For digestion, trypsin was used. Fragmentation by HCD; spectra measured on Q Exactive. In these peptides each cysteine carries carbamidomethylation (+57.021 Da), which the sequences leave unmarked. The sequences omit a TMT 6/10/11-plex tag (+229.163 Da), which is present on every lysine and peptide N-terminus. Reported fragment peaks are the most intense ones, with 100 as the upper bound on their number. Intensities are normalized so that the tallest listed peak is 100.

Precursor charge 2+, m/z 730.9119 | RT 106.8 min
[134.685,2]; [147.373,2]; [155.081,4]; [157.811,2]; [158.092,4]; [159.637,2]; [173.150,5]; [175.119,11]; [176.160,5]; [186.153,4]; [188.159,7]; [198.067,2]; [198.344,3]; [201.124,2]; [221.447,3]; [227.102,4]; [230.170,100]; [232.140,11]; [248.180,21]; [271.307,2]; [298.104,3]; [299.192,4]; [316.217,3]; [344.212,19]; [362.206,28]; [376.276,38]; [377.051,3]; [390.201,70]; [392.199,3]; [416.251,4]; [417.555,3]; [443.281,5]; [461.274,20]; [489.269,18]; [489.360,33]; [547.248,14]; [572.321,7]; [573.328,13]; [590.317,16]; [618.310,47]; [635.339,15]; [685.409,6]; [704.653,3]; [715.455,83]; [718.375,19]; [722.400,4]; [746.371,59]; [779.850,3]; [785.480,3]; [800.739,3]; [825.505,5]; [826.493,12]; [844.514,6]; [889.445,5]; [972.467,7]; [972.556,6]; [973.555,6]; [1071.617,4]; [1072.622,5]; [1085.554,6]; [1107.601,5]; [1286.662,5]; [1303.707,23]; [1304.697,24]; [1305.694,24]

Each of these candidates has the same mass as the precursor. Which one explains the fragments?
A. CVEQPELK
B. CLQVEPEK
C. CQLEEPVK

CVEQPELK, candidate A. Matched b and y ions per candidate: 11 for A, 4 for B and 5 for C.

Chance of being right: 0.99
Interpreted peaks: 376.276 [y1]; 489.360 [y2]; 715.455 [y4]; 972.556 [y6]; 1071.617 [y7]; 390.201 [b1]; 489.269 [b2]; 618.310 [b3]; 746.371 [b4]; 972.467 [b6]; 1085.554 [b7]; 825.505 [y5-H2O]; 826.493 [y5-NH3]; 362.206 [a1]; 461.274 [a2]; 590.317 [a3]; 718.375 [a4]; 722.400 [parent-NH3^2+]; 227.102 [PE internal]; 230.170 [cleaved tag]; 973.555 [y6 iso1]; 1072.622 [y7 iso1]